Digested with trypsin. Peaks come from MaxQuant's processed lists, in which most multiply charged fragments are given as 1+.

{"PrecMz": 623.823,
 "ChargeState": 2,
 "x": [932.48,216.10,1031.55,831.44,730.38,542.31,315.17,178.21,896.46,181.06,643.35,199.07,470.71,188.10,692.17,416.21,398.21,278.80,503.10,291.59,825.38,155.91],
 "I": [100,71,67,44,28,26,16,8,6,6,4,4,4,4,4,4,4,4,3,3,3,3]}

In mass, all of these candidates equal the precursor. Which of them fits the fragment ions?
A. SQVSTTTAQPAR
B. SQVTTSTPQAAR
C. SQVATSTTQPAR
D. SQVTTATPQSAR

B.

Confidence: near certain, 99%
What each peak is: 188.10 -> a2, 199.07 -> b2-NH3, 216.10 -> b2, 315.17 -> b3, 416.21 -> b4, 542.31 -> y5, 643.35 -> y6, 730.38 -> y7, 831.44 -> y8, 932.48 -> y9, 1031.55 -> y10